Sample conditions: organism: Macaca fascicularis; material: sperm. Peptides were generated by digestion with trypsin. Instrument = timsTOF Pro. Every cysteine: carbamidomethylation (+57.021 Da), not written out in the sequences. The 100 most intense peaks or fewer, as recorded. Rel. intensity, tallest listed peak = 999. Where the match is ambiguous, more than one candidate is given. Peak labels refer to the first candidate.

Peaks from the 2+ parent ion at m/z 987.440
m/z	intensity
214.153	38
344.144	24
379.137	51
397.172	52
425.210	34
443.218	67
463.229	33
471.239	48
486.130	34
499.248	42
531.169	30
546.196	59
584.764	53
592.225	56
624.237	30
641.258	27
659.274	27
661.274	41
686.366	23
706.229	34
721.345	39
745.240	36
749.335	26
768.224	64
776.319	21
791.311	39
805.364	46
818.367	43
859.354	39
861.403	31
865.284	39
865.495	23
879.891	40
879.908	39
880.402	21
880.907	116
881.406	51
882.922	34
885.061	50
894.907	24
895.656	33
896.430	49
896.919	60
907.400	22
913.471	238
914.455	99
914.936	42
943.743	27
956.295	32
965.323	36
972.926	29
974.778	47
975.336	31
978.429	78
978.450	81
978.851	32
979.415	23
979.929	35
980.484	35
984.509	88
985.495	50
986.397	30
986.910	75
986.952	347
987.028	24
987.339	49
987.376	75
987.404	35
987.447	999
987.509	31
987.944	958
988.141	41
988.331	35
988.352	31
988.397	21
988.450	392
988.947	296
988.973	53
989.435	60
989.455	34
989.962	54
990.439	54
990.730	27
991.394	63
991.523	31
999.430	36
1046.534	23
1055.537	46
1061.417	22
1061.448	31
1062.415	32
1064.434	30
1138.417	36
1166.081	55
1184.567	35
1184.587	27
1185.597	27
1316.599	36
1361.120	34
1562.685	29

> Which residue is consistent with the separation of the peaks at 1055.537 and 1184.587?
The separation is 129.050, consistent with glutamate (E) at residue mass 129.043.

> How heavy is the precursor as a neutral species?
Neutral mass = 2 × (m/z − 1.00728) = 1972.865 Da.

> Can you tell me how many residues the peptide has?
The peptide is 18 residues long.

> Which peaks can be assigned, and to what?
913.471  y(8)
984.509  y(9)
1055.537  y(10)
1184.587  y(11)
1562.685  y(14)
879.908  y(16) 2+
499.248  b(5)
659.274  b(6)
978.450  p-H2O 2+
987.447  p 2+
880.402  y(16) 2+ isotope
987.944  p 2+ isotope
1185.597  y(11) isotope

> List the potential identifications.
SQPVSCMEAAPNPTESLR
Est. probability: 99%

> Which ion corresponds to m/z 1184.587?
The ion observed at m/z 1184.587 is y(11). It represents the last 11 residues (EAAPNPTESLR), charge 1+.

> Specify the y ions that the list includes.
y8, y9, y10, y11, y14 and y16.

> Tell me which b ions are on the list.
b5 and b6.